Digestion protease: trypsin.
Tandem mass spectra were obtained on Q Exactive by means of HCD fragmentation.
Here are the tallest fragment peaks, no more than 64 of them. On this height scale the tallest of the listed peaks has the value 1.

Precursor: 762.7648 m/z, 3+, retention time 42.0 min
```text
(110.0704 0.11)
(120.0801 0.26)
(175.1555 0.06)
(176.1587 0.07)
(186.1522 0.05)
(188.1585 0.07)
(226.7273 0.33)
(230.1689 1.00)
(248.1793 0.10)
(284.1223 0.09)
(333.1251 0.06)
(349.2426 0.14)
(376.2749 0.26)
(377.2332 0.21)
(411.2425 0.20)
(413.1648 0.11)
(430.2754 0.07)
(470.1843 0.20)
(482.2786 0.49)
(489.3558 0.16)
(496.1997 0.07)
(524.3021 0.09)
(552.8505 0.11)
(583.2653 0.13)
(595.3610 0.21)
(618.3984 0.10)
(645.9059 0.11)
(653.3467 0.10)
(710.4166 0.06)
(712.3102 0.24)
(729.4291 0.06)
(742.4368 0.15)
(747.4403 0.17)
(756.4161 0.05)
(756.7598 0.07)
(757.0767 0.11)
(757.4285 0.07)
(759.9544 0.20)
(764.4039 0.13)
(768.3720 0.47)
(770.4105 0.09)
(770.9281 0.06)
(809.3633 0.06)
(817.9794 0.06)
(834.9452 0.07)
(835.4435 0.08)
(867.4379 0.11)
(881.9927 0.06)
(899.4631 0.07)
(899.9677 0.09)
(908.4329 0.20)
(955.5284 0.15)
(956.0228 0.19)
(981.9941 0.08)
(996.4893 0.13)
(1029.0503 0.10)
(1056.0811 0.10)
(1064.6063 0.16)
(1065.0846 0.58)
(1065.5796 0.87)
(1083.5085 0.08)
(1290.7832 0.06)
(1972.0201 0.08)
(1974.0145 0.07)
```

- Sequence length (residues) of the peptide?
  A total of 13 residues.

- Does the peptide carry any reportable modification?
  Yes, record a TMT 6/10/11-plex tag on the N-terminus, a TMT 6/10/11-plex tag on K9 and a TMT 6/10/11-plex tag on K13.

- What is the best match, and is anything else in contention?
  [TMT6plex]-FFEDVESVK[TMT6plex]EELK[TMT6plex]
Confidence: confident, 99%

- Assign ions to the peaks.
    120.0801 F immonium
  230.1689 tag ion
  349.2426 a1
  376.2749 y1
  377.2332 b1
  489.3558 y2
  524.3021 b2
  552.8505 y5++
  618.3984 y3
  645.9059 y7++
  653.3467 b3
  710.4166 y8++
  729.4291 y4-H2O
  747.4403 y4
  756.7598 precursor-H2O+++
  757.0767 precursor-NH3+++
  759.9544 y9++
  768.3720 b4
  770.4105 b9++
  834.9452 b10++
  835.4435 b10++ isotope
  867.4379 b5
  881.9927 y11++
  899.4631 b11++
  899.9677 b11++ isotope
  955.5284 y12++
  956.0228 b12++
  996.4893 b6
  1083.5085 b7
  1290.7832 y7

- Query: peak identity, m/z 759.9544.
  m/z 759.9544, ion y9++, the last 9 residues (VESVKEELK), charge 2+.

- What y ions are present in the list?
  y1, y2, y3, y4, y5, y7, y8, y9, y11 and y12.

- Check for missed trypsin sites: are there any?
  The count is 1, after K9.

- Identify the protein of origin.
  Syntaxin-121 (SYP121, Q9ZSD4), residues 47 to 59.